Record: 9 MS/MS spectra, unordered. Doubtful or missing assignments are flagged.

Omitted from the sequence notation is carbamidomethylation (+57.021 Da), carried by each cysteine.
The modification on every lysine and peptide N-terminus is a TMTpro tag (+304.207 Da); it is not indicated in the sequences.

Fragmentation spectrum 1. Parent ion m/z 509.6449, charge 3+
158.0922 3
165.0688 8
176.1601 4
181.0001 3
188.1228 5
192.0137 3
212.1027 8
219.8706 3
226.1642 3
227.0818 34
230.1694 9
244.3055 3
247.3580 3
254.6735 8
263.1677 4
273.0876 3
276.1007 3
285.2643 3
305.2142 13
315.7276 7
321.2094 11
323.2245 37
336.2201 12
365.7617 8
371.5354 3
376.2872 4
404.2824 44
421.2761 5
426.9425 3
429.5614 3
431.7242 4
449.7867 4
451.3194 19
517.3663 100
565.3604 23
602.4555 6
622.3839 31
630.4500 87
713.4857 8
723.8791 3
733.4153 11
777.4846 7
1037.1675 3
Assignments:
- b2+, 517.3663
- b3+, 630.4500
- b1+, 404.2824
- y4+, 622.3839
- y3+, 565.3604
- y1+, 451.3194
- cleaved tag, 305.2142
- y5-NH3+, 733.4153
- y2++, 254.6735
- b4-CH4SO+, 713.4857
- b4+, 777.4846
- a3+, 602.4555
- a1+, 376.2872
- internal M(ox)Q, 276.1007
- y1++, 226.1642
Peptide call: VLLM(ox)QGGGK (0.99)
Bonds covered: 8 of 8 | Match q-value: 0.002 | Neutral mass: 1525.913 Da

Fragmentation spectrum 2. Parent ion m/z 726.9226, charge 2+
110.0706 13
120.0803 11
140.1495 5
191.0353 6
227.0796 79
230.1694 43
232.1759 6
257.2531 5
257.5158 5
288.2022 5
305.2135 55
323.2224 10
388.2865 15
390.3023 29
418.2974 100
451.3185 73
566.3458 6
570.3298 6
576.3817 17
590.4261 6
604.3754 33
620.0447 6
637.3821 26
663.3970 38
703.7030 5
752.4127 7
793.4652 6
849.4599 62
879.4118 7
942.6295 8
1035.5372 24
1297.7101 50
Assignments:
- b1+, 418.2974
- y1+, 451.3185
- y5+, 849.4599
- cleaved tag, 305.2135
- b2+, 604.3754
- a1+, 390.3023
- y3+, 637.3821
- y6+, 1035.5372
- a2+, 576.3817
- y4+, 752.4127
- y2+, 566.3458
Peptide call: IWPDADK (0.95)
Bonds covered: 6 of 6 | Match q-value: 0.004 | Neutral mass: 1451.831 Da

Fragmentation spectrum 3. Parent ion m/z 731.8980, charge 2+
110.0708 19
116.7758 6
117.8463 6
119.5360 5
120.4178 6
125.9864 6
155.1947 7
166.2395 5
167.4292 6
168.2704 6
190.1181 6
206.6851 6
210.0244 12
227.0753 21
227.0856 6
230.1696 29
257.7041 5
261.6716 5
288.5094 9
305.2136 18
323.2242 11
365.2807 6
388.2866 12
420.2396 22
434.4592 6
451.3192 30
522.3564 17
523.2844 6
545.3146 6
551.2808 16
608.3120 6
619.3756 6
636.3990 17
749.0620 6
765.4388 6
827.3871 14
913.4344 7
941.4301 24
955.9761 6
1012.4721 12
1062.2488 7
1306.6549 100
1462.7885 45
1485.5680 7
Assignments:
- prec+, 1462.7885
- y1+, 451.3192
- b5+, 941.4301
- b1+, 420.2396
- cleaved tag, 305.2136
- y3+, 636.3990
- y2+, 522.3564
- b2+, 551.2808
- b4+, 827.3871
- b6+, 1012.4721
- a5+, 913.4344
- a2+, 523.2844
- y4+, 765.4388
- y3-NH3+, 619.3756
Peptide call: DMFENAK (0.95)
Bonds covered: 6 of 6 | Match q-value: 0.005 | Neutral mass: 1461.781 Da

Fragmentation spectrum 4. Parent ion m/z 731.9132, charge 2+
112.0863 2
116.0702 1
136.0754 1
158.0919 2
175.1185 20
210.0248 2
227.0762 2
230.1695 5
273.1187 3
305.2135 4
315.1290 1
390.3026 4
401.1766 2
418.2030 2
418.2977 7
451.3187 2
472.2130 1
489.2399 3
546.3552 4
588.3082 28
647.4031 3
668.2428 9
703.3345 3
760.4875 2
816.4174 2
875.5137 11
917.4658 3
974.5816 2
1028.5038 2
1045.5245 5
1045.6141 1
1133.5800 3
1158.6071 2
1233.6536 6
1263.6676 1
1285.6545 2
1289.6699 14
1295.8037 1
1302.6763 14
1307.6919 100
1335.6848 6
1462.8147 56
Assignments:
- prec+, 1462.8147
- y6+, 588.3082
- y1+, 175.1185
- b5+, 875.5137
- b1+, 418.2977
- y10+, 1045.5245
- a1+, 390.3026
- cleaved tag, 305.2135
- b2+, 546.3552
- y9+, 917.4658
- y7+, 703.3345
- b3+, 647.4031
- y2-NH3+, 273.1187
- y5+, 489.2399
- y1-NH3+, 158.0919
- y8+, 816.4174
- b6+, 974.5816
- immonium R-NH3, 112.0863
- b4+, 760.4875
- y10-NH3+, 1028.5038
- y4-NH3+, 401.1766
- y4+, 418.2030
- y5-NH3+, 472.2130
- internal AGAD, 315.1290
- b7+, 1045.6141
Peptide call: LQTIDVAGADR (0.99)
Bonds covered: 8 of 10 | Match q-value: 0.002 | Neutral mass: 1461.812 Da

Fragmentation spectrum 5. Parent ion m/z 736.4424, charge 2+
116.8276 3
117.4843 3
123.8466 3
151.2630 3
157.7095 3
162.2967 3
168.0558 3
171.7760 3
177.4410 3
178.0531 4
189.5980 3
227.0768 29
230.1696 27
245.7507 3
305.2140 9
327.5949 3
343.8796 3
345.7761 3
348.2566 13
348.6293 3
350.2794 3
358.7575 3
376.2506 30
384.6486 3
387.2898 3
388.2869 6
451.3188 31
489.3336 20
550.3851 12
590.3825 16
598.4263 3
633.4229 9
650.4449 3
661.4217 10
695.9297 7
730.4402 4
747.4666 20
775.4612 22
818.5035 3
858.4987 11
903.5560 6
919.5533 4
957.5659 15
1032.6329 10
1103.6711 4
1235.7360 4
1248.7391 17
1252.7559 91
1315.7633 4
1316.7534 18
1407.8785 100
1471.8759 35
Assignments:
- prec+, 1471.8759
- y1+, 451.3188
- b1+, 376.2506
- b5+, 775.4612
- b2+, 489.3336
- a5+, 747.4666
- b3+, 590.3825
- b7-CH4SO+, 957.5659
- a1+, 348.2566
- y2+, 550.3851
- b6-CH4SO+, 858.4987
- b4+, 661.4217
- y7-CH4SO+, 1032.6329
- a4+, 633.4229
- cleaved tag, 305.2140
- y6-CH4SO+, 919.5533
- y5-CH4SO+, 818.5035
Peptide call: ALTANM(ox)VK (0.95)
Bonds covered: 7 of 7 | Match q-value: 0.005 | Neutral mass: 1470.870 Da

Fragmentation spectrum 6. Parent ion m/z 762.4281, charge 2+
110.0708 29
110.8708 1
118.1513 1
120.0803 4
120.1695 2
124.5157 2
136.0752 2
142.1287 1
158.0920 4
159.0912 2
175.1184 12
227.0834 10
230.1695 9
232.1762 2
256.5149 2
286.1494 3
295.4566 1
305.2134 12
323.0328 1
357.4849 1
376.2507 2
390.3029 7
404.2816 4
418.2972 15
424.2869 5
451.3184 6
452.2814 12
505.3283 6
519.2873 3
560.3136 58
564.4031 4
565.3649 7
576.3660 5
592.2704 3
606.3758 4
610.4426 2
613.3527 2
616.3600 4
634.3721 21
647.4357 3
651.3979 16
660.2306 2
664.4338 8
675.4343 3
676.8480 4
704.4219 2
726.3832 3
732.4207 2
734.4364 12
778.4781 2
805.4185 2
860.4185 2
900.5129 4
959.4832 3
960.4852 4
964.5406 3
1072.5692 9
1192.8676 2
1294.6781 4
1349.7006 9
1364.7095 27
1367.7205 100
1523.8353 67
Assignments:
- prec+, 1523.8353
- y6+, 560.3136
- b1+, 452.2814
- cleaved tag, 305.2134
- y1+, 175.1184
- y11+, 1072.5692
- b3+, 664.4338
- b2+, 565.3649
- a1+, 424.2869
- y1-NH3+, 158.0920
- immonium F, 120.0803
- b6+, 964.5406
- y10+, 959.4832
- y3-NH3+, 286.1494
- b4+, 778.4781
- y9+, 860.4185
Peptide call: FLVNADGSLGAR (0.90)
Bonds covered: 6 of 11 | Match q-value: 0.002 | Neutral mass: 1522.842 Da

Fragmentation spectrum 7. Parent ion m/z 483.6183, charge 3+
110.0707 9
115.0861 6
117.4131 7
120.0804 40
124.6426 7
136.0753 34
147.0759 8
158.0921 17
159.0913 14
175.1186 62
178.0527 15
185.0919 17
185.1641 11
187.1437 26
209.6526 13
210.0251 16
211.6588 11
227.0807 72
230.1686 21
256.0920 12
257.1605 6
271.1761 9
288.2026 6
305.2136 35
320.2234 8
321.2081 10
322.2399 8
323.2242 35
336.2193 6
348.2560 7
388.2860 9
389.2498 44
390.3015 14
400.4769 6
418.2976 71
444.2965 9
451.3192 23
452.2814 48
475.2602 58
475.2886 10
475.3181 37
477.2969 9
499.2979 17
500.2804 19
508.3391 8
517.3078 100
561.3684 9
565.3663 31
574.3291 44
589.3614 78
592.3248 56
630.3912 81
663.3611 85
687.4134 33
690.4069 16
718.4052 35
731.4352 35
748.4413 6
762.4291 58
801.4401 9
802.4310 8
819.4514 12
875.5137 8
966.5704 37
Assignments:
- y4+, 517.3078
- y5+, 630.3912
- b3+, 589.3614
- b1+, 418.2976
- y1+, 175.1186
- y3+, 389.2498
- b2+, 475.3181
- cleaved tag, 305.2136
- b4+, 718.4052
- y6+, 731.4352
- y4-NH3+, 500.2804
- y1-NH3+, 158.0921
- y4-H2O+, 499.2979
- a4+, 690.4069
- a1+, 390.3015
- b5+, 819.4514
- a3+, 561.3684
- y2-NH3+, 271.1761
- b5-H2O+, 801.4401
- b5-NH3+, 802.4310
- y2+, 288.2026
Peptide call: LGNETIQTIR (0.99)
Bonds covered: 9 of 9 | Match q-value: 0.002 | Neutral mass: 1447.833 Da

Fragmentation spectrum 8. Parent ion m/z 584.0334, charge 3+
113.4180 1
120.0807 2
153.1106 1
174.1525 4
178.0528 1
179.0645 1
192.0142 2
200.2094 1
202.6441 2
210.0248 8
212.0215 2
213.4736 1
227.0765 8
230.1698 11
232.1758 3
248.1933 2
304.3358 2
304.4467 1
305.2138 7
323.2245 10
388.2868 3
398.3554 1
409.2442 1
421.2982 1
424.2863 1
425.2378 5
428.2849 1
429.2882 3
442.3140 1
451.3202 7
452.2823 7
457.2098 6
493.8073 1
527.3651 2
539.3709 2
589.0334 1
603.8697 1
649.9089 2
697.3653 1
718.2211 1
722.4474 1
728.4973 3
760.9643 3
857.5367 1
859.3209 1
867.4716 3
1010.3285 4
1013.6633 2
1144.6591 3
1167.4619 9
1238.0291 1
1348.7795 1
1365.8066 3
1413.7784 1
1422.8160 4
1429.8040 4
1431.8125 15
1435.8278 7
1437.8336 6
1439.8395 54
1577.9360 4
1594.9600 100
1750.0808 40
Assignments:
- prec+, 1750.0808
- cleaved tag, 305.2138
- b1+, 452.2823
- y1+, 451.3202
- b5+, 867.4716
- immonium F, 120.0807
- y6++, 649.9089
- y4++, 527.3651
- a1+, 424.2863
- b3+, 697.3653
- y2++, 442.3140
Peptide call: FMNGLKK (0.50)
Neutral mass: 1749.078 Da

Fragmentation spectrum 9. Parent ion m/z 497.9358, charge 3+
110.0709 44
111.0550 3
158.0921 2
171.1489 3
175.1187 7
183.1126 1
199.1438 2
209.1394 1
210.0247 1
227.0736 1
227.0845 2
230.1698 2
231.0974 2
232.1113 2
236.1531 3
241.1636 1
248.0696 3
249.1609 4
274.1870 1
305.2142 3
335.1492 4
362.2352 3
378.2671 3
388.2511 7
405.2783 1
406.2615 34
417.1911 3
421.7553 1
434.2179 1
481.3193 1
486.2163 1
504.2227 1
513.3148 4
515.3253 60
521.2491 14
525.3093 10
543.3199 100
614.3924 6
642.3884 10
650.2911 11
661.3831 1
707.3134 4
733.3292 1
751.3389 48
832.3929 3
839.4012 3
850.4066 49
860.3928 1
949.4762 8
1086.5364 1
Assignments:
- b2+, 543.3199
- a2+, 515.3253
- y7+, 850.4066
- y6+, 751.3389
- immonium H, 110.0709
- b1+, 406.2615
- y4+, 521.2491
- y5+, 650.2911
- b3+, 642.3884
- b2-H2O+, 525.3093
- y8+, 949.4762
- y1+, 175.1187
- a3+, 614.3924
- internal VV-CO, 171.1489
- y7-H2O+, 832.3929
- y3-NH3+, 417.1911
- internal SC, 248.0696
- cleaved tag, 305.2142
- a1+, 378.2671
- y1-NH3+, 158.0921
- internal VV, 199.1438
- internal TE, 231.0974
- y4-NH3+, 504.2227
- y9+, 1086.5364
- y3+, 434.2179
- b5++, 421.7553
- y6-H2O+, 733.3292
- y2+, 274.1870
Peptide call: THVVTESCVR (0.99)
Bonds covered: 9 of 9 | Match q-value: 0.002 | Neutral mass: 1490.786 Da

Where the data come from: Cleaved with trypsin. Instrument = Orbitrap Exploris 480. Fragment m/z values are singly charged equivalents where a charge could be assigned, and as recorded otherwise.